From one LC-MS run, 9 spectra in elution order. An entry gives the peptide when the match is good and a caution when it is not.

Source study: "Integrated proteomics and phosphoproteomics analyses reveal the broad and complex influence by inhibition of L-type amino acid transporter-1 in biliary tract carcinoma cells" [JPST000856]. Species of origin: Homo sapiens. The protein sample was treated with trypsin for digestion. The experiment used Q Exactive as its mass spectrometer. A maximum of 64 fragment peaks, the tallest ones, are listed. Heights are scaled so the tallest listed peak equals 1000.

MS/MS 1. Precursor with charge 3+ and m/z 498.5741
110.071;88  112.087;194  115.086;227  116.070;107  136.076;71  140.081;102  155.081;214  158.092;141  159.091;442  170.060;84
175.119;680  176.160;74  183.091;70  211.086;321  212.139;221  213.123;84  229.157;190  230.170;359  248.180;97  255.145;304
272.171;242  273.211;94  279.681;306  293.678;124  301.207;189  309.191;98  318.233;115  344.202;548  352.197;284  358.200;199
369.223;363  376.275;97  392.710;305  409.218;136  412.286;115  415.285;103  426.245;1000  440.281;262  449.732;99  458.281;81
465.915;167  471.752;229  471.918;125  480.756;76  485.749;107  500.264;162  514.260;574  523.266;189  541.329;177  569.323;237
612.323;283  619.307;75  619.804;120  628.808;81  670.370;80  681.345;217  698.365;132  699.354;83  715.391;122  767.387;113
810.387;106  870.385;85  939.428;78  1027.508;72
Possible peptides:
1. (tmt)-AREES(ph)WGPPR - 0.99
Precursor mass error: -1.5 ppm
Source protein: Eukaryotic translation initiation factor 3 subunit A (EIF3A, Q14152)
Taxon: Homo sapiens
Fragment matches:
| m/z | ion |
|---|---|
| 112.087 | R-NH3 immonium |
| 155.081 | internal GP |
| 158.092 | y1-NH3 |
| 159.091 | W immonium |
| 175.119 | y1 |
| 229.157 | b2^2+ |
| 230.170 | cleaved tag |
| 255.145 | y2-NH3 |
| 272.171 | y2 |
| 273.211 | a1 |
| 293.678 | b3^2+ |
| 301.207 | b1 |
| 352.197 | y3-NH3 |
| 358.200 | b4^2+ |
| 369.223 | y3 |
| 392.710 | b5-H3PO4^2+ |
| 409.218 | y4-NH3 |
| 426.245 | y4 |
| 440.281 | b2-NH3 |
| 465.915 | prec-H3PO4^3+ |
| 485.749 | b6-H3PO4^2+ |
| 514.260 | b7-H3PO4^2+ |
| 569.323 | b3-NH3 |
| 612.323 | y5 |
| 681.345 | y6-H3PO4 |
| 698.365 | b4-NH3 |
| 715.391 | b4 |
| 810.387 | y7-H3PO4 |
| 939.428 | y8-H3PO4 |
| 1027.508 | b7-H3PO4 |

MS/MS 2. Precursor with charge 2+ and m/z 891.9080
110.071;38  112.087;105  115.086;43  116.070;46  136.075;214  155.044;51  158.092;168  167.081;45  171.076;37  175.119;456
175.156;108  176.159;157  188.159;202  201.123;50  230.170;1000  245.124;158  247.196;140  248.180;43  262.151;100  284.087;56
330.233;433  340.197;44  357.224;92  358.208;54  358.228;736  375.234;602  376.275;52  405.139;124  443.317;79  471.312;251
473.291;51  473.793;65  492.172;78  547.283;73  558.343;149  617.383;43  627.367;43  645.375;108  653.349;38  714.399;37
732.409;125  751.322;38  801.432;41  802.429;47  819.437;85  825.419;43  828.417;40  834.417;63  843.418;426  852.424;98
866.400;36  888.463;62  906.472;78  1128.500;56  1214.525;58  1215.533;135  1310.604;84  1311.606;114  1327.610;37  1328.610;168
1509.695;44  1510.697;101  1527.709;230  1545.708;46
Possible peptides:
1. (tmt)-QLSSSSSYS(ph)GDISR - 0.95
Precursor mass error: -1.2 ppm
Source protein: Multidrug resistance-associated protein 1 (ABCC1, P33527)
Taxon: Homo sapiens
Fragment matches:
| m/z | ion |
|---|---|
| 112.087 | R-NH3 immonium |
| 136.075 | Y immonium |
| 158.092 | y1-NH3 |
| 175.119 | y1 |
| 201.123 | internal LS |
| 230.170 | cleaved tag |
| 245.124 | y2-NH3 |
| 262.151 | y2 |
| 330.233 | a1 |
| 357.224 | y3-H2O |
| 358.208 | y3-NH3 |
| 358.228 | b1 |
| 375.234 | y3 |
| 443.317 | a2 |
| 471.312 | b2 |
| 547.283 | y5 |
| 558.343 | b3 |
| 617.383 | a4 |
| 627.367 | b4-H2O |
| 645.375 | b4 |
| 714.399 | b5-H2O |
| 732.409 | b5 |
| 801.432 | b6-H2O |
| 819.437 | b6 |
| 866.400 | y8-H3PO4 |
| 888.463 | b7-H2O |
| 906.472 | b7 |
| 1214.525 | y12-H3PO4 |
| 1310.604 | b11-H3PO4 |
| 1311.606 | b11-H3PO4 M+1 |
| 1327.610 | y13-H3PO4 |

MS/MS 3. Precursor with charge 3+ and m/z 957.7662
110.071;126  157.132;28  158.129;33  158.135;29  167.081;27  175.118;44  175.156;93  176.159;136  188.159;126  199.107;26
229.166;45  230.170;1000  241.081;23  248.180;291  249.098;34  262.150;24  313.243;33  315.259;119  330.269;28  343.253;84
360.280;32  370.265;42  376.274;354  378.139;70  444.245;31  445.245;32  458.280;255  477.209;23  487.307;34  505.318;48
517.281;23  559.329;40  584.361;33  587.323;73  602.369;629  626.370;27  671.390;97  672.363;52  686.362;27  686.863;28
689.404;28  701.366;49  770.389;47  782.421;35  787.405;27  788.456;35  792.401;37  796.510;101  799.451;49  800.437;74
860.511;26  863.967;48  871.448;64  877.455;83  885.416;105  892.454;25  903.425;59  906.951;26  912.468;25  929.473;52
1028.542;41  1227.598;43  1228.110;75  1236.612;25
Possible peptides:
1. (tmt)-IDENS(ph)DK(tmt)EM(ox)EVEES(ph)PEK(tmt) - 0.99
Precursor mass error: -0.8 ppm
Source protein: Formin-binding protein 4 (FNBP4, Q8N3X1)
Taxon: Homo sapiens
Fragment matches:
| m/z | ion |
|---|---|
| 230.170 | cleaved tag |
| 315.259 | a1 |
| 343.253 | b1 |
| 376.274 | y1 |
| 458.280 | b2 |
| 487.307 | y2-H2O |
| 505.318 | y2 |
| 559.329 | a3 |
| 584.361 | y3-H2O |
| 587.323 | b3 |
| 602.369 | y3 |
| 671.390 | y4-H3PO4 |
| 686.362 | b8-H3PO4^2+ |
| 686.863 | b8-H3PO4^2+ M+1 |
| 701.366 | b4 |
| 770.389 | b5-H3PO4 |
| 800.437 | y5-H3PO4 |
| 885.416 | b6-H3PO4 |
| 929.473 | y6-H3PO4 |
| 1028.542 | y7-H3PO4 |

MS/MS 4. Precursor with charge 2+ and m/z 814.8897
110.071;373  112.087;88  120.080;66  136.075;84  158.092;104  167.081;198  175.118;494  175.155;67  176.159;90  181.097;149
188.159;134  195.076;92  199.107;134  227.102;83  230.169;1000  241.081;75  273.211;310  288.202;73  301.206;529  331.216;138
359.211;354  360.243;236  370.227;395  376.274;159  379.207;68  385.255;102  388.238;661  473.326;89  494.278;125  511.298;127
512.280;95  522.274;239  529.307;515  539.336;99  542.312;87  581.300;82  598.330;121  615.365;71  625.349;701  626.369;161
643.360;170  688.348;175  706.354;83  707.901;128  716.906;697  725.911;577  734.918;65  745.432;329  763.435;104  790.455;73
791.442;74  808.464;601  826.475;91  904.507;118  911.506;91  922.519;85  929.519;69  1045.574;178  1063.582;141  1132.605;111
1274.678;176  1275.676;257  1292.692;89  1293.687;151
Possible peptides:
1. (tmt)-ASPGT(ph)PLS(ph)PGSLR - 0.95
Precursor mass error: +4.5 ppm
Source protein: Solute carrier organic anion transporter family member 4A1 (SLCO4A1, Q96BD0)
Taxon: Homo sapiens
Fragment matches:
| m/z | ion |
|---|---|
| 112.087 | R-NH3 immonium |
| 158.092 | y1-NH3 |
| 175.118 | y1 |
| 230.169 | cleaved tag |
| 273.211 | a1 |
| 288.202 | y2 |
| 301.206 | b1 |
| 360.243 | a2 |
| 370.227 | b2-H2O |
| 388.238 | b2 |
| 511.298 | y5-H2O |
| 512.280 | y5-NH3 |
| 529.307 | y5 |
| 542.312 | b4 |
| 598.330 | y6-H3PO4 |
| 625.349 | b5-H3PO4 |
| 808.464 | y8-H3PO4 |

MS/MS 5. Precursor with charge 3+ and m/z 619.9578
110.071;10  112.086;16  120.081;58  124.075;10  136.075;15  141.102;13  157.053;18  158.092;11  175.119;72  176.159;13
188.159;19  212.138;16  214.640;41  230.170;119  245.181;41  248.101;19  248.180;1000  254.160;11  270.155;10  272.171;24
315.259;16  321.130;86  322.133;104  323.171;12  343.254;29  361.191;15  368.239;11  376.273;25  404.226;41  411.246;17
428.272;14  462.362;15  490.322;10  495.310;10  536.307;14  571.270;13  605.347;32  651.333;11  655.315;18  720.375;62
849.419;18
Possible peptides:
1. (tmt)-LFDDEAS(ph)VDEPRR - 0.99
Precursor mass error: +0.4 ppm
Source protein: InaD-like protein (PATJ, Q8NI35)
Taxon: Homo sapiens
Fragment matches:
| m/z | ion |
|---|---|
| 112.086 | R-NH3 immonium |
| 120.081 | F immonium |
| 158.092 | y1-NH3 |
| 175.119 | y1 |
| 214.640 | y3^2+ |
| 230.170 | cleaved tag |
| 270.155 | y4-H2O^2+ |
| 315.259 | a1 |
| 343.254 | b1 |
| 411.246 | y3-NH3 |
| 428.272 | y3 |
| 490.322 | b2 |
| 605.347 | b3 |
| 655.315 | y5-NH3 |
| 720.375 | b4 |
| 849.419 | b5 |

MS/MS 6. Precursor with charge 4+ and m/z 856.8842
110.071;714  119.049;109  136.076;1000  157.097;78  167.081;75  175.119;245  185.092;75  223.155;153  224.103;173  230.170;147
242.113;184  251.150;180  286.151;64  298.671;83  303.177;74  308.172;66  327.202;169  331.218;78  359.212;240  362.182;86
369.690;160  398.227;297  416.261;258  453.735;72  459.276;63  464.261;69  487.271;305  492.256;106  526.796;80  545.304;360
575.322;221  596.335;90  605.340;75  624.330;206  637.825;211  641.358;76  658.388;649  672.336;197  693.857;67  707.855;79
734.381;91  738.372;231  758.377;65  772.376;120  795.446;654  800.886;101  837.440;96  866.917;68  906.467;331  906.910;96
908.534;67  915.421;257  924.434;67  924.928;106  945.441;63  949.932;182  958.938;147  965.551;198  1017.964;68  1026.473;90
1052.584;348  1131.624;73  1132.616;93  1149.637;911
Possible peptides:
1. (tmt)-EQHNVS(ph)PRDSAEGNDS(ph)YPSGIHLELQR - 0.60
2. (tmt)-EQHNVS(ph)PRDSAEGNDSY(ph)PSGIHLELQR - 0.30
3. (tmt)-EQHNVS(ph)PRDS(ph)AEGNDSYPSGIHLELQR - 0.05
Source protein: Sulfate transporter (SLC26A2, P50443)
Taxon: Homo sapiens
Fragment matches (first sequence):
| m/z | ion |
|---|---|
| 110.071 | H immonium |
| 136.076 | Y immonium |
| 157.097 | internal PS-CO |
| 167.081 | internal PS-H2O |
| 175.119 | y1 |
| 185.092 | internal PS |
| 223.155 | internal IH-CO |
| 224.103 | internal PSG-H2O |
| 230.170 | cleaved tag |
| 242.113 | internal PSG |
| 251.150 | internal IH |
| 286.151 | y2-NH3 |
| 303.177 | y2 |
| 308.172 | internal GIH |
| 331.218 | a1 |
| 359.212 | b1 |
| 369.690 | b4^2+ |
| 398.227 | y6^2+ |
| 416.261 | y3 |
| 453.735 | b6-H3PO4^2+ |
| 459.276 | a2 |
| 487.271 | b2 |
| 492.256 | internal PSGIH |
| 526.796 | y9^2+ |
| 545.304 | y4 |
| 575.322 | y10^2+ |
| 596.335 | a3 |
| 605.340 | internal PSGIHL |
| 624.330 | b3 |
| 637.825 | b9-H3PO4^2+ |
| 641.358 | y5-NH3 |
| 658.388 | y5 |
| 738.372 | b4 |
| 795.446 | y6 |
| 837.440 | b5 |
| 866.917 | b14-H3PO4^2+ |
| 906.467 | b6-H3PO4 |
| 908.534 | y7 |
| 924.434 | b15-H3PO4^2+ |
| 924.928 | b15-H3PO4^2+ M+1 |
| 965.551 | y8 |
| 1052.584 | y9 |
| 1131.624 | y10-H2O |
| 1132.616 | y10-NH3 |
| 1149.637 | y10 |

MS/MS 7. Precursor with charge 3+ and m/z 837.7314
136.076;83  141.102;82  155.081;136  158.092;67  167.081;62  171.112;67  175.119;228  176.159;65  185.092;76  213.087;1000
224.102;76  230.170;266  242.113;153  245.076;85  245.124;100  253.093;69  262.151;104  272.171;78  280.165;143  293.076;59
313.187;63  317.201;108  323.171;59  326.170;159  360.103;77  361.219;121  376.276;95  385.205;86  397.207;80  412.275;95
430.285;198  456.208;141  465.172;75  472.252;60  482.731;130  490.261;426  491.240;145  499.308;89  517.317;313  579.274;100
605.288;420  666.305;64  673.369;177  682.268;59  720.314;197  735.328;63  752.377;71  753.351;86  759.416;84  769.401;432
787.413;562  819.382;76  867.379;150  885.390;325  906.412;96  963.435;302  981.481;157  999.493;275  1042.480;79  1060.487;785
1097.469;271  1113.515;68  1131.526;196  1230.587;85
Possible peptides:
1. (tmt)-SISS(ph)SNPDLAVAPGSVDDEVSR - 0.90
Precursor mass error: -0.7 ppm
Source protein: Dedicator of cytokinesis protein 6 (DOCK6, Q96HP0)
Taxon: Homo sapiens
Fragment matches:
| m/z | ion |
|---|---|
| 155.081 | internal PG |
| 158.092 | y1-NH3 |
| 171.112 | internal AV |
| 175.119 | y1 |
| 185.092 | internal PD-CO |
| 213.087 | internal PD |
| 224.102 | internal PGS-H2O |
| 230.170 | cleaved tag |
| 242.113 | internal PGS |
| 245.076 | internal DE |
| 245.124 | y2-NH3 |
| 262.151 | y2 |
| 317.201 | b1 |
| 326.170 | internal PDL |
| 360.103 | internal DDE |
| 361.219 | y3 |
| 397.207 | internal PDLA |
| 412.275 | b2-H2O |
| 430.285 | b2 |
| 456.208 | internal PGSVD |
| 472.252 | y4-H2O |
| 490.261 | y4 |
| 499.308 | b3-H2O |
| 517.317 | b3 |
| 605.288 | y5 |
| 666.305 | b4-H2O |
| 673.369 | b5-H3PO4 |
| 720.314 | y6 |
| 787.413 | b6-H3PO4 |
| 819.382 | y7 |
| 867.379 | b6-H2O |
| 885.390 | b6 |
| 906.412 | y8 |
| 963.435 | y9 |
| 999.493 | b8-H3PO4 |
| 1042.480 | y10-H2O |
| 1060.487 | y10 |
| 1097.469 | b8 |
| 1113.515 | y11-H2O |
| 1131.526 | y11 |
| 1230.587 | y12 |

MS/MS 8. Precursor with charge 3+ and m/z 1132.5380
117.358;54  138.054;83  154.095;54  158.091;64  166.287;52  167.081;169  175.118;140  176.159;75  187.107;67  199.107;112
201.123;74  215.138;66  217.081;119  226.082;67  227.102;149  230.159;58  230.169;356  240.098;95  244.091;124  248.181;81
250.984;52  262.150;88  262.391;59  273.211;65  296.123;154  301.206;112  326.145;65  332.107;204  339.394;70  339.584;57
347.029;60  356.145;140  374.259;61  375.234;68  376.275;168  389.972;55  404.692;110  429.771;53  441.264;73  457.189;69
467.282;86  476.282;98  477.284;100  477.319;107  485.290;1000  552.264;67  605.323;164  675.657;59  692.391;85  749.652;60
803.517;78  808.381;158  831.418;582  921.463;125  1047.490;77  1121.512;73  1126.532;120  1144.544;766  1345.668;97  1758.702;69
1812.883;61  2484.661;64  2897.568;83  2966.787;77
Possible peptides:
1. (tmt)-ATT(ph)PQLTDVSEDLDQQSLPSEPEETLSR - 0.75
2. (tmt)-AT(ph)TPQLTDVSEDLDQQSLPSEPEETLSR - 0.15
Source protein: Reticulophagy regulator 2 (RETREG2, Q8NC44)
Taxon: Homo sapiens
Fragment matches (first sequence):
| m/z | ion |
|---|---|
| 158.091 | y1-NH3 |
| 175.118 | y1 |
| 187.107 | internal VS |
| 199.107 | internal EP-CO |
| 201.123 | internal SL |
| 215.138 | internal LT |
| 217.081 | internal TD |
| 227.102 | internal EP |
| 230.169 | cleaved tag |
| 244.091 | internal DQ |
| 262.150 | y2 |
| 273.211 | a1 |
| 301.206 | b1 |
| 332.107 | internal SED |
| 356.145 | internal EPE |
| 374.259 | a2 |
| 375.234 | y3 |
| 457.189 | internal PEET |
| 476.282 | y4 |
| 485.290 | b3-H3PO4 |
| 605.323 | y5 |
| 808.381 | b5 |
| 831.418 | y7 |
| 921.463 | b6 |
| 1047.490 | y9 |
| 1121.512 | y20-NH3^2+ |
| 1126.532 | prec-H2O^3+ |
| 1144.544 | y10 |

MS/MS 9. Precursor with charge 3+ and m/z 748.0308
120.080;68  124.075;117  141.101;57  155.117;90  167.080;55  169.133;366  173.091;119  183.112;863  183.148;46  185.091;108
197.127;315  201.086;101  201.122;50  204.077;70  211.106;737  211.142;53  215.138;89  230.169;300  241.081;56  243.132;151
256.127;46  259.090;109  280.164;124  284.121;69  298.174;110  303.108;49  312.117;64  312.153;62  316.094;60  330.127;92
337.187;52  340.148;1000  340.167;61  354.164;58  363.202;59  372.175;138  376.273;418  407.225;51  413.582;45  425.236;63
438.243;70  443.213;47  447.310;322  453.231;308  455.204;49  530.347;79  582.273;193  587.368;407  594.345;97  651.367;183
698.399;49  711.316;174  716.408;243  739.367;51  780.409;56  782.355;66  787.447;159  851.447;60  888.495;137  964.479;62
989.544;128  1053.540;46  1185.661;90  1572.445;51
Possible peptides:
1. (ac)-S(ph)VELEEALPVTTAEGM(ox)AK(tmt) - 0.99
Precursor mass error: +0.7 ppm
Source protein: Histone H1.10 (H1-10, Q92522)
Taxon: Homo sapiens
Fragment matches:
| m/z | ion |
|---|---|
| 211.106 | b2-H3PO4 |
| 230.169 | cleaved tag |
| 280.164 | internal PVT-H2O |
| 298.174 | internal PVT |
| 312.117 | internal EEA-H2O |
| 330.127 | internal EEA |
| 340.148 | b3-H3PO4 |
| 354.164 | internal ELE-H2O |
| 372.175 | internal ELE |
| 376.273 | y1 |
| 443.213 | internal LEEA |
| 447.310 | y2 |
| 453.231 | b4-H3PO4 |
| 530.347 | y3-CH4SO |
| 582.273 | b5-H3PO4 |
| 587.368 | y4-CH4SO |
| 594.345 | y3 |
| 651.367 | y4 |
| 711.316 | b6-H3PO4 |
| 716.408 | y5-CH4SO |
| 780.409 | y5 |
| 782.355 | b7-H3PO4 |
| 787.447 | y6-CH4SO |
| 851.447 | y6 |
| 888.495 | y7-CH4SO |
| 989.544 | y8-CH4SO |
| 1053.540 | y8 |
| 1185.661 | y10-CH4SO |